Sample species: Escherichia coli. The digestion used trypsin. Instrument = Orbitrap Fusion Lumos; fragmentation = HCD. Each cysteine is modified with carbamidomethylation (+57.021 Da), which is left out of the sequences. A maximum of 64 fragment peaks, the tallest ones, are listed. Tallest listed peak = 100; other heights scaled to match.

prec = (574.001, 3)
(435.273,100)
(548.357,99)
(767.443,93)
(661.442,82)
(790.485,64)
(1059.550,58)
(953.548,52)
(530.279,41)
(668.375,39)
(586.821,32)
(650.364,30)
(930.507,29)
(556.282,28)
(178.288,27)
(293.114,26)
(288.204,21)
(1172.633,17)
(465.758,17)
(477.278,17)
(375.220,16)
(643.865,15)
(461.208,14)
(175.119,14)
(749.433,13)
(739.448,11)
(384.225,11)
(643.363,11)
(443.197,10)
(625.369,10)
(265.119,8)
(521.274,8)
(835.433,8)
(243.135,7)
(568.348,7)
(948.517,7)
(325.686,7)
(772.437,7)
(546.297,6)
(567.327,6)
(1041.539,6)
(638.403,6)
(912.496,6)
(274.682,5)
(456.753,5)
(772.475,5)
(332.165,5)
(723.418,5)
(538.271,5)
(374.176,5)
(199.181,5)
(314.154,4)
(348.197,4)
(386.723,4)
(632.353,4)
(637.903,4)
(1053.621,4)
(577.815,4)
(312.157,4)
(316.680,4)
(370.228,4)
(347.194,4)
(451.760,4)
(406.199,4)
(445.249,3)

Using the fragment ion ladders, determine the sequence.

Precursor m/z 574.001 at 3+ works out to 1718.981 Da neutral mass.

Reading from the C-terminal end, the y series starts at water plus a proton (19.018):
y1 175.119: +156.101 = R
y2 288.204: +113.085 = L/I
y3 435.273: +147.069 = F
y4 548.357: +113.084 = L/I
y5 661.442: +113.085 = L/I
y6 790.485: +129.043 = E
y7 953.548: +163.063 = Y
Delta (MH+ - last y): 766.44 = an unresolved gap

From a start of one proton (1.007), the b ions read from the N-terminal end:
b 567.327: +566.320 = an unresolved gap
b 668.375: +101.048 = T
b 767.443: +99.068 = V
b 930.507: +163.064 = Y
b 1059.550: +129.043 = E
b 1172.633: +113.083 = L/I

These singly charged ions give only part of the sequence: [566.320 Da]TVYELLFLR. Each L may be isoleucine.

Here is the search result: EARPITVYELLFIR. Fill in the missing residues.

566.320 Da is EARPI, whose residues add up to 566.318.
The peptide's calculated mass is 1718.972 Da.

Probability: 0.99
Matched peaks: 435.273: y_3, 548.357: y_4, 767.443: b_7, 661.442: y_5, 790.485: y_6, 1059.550: b_9, 953.548: y_7, 530.279: b_9^2+, 668.375: b_6, 586.821: b_10^2+, 650.364: b_6-H2O, 930.507: b_8, 293.114: internal YE, 288.204: y_2, 1172.633: b_10, 465.758: b_8^2+, 477.278: y_7^2+, 375.220: b_7-H2O^2+, 643.865: b_11^2+ iso1, 175.119: y_1, 749.433: b_7-H2O, 739.448: a_7, 384.225: b_7^2+, 643.363: b_11^2+, 625.369: y_10-NH3^2+, 265.119: internal YE-CO, 521.274: b_9-H2O^2+, 243.135: internal EL, 325.686: b_6-H2O^2+, 567.327: b_5, 1041.539: b_9-H2O, 912.496: b_8-H2O, 274.682: y_4^2+, 456.753: b_8-H2O^2+, 772.475: y_6-H2O, 577.815: b_10-H2O^2+, 406.199: internal YEL
Probably co-isolated: GDALDHLLIFGPPGLGK, 3+, precursor 573.99. Ions: 568.348: y_6, 772.437: y_8, 835.433: b_8, 948.517: b_9